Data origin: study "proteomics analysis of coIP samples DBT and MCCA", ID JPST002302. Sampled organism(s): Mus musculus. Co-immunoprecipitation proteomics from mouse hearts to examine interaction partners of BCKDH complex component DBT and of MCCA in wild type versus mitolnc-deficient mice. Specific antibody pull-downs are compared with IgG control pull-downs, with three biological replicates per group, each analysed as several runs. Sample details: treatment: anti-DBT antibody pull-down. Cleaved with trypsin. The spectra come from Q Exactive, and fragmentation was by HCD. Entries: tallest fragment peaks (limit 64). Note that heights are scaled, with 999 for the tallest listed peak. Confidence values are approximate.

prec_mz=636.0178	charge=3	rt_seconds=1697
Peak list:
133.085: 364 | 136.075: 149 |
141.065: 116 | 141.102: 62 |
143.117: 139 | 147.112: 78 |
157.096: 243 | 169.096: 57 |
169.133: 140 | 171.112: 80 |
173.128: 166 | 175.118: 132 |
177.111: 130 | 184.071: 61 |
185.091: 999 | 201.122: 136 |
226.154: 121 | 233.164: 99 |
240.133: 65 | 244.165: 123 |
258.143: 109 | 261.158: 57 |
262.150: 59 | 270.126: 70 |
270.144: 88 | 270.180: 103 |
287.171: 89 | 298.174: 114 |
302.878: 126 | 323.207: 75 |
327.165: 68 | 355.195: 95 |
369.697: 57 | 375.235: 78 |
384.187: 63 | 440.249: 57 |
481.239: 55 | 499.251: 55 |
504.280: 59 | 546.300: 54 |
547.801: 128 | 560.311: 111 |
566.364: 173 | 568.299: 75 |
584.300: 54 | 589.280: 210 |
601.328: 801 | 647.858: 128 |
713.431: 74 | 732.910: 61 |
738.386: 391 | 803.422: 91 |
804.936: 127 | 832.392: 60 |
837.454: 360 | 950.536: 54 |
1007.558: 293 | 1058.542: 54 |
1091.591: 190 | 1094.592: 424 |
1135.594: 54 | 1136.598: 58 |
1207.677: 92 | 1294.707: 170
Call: [Delta:H(2)C(2)]-TGIGSGLSLSGIVHPELSR (confidence 85%)
Modified residues: an acetaldehyde adduct on the N-terminus; Mass error: -0.2 ppm; Matched intensity: 63%; Neutral mass: 1905.032 Da; Stretches of unproven order: T1-G2
Ion assignments:
175.12 y(1)
262.15 y(2)
375.24 y(3)
504.28 y(4)
601.33 y(5)
738.39 y(6)
369.70 y(6)(2+)
837.45 y(7)
950.54 y(8)
1007.56 y(9)
1094.59 y(10)
547.80 y(10)(2+)
1207.68 y(11)
1294.71 y(12)
647.86 y(12)(2+)
732.91 y(14)(2+)
804.94 y(16)(2+)
185.09 b(2)
298.17 b(3)
355.20 b(4)
499.25 b(6)
584.30 y(5)-NH3
481.24 b(6)-H2O
157.10 a(2)
270.18 a(3)
143.12 internal GI-CO
171.11 internal GI
173.13 internal LS-CO
201.12 internal LS
240.13 internal IGS-H2O
258.14 internal IGS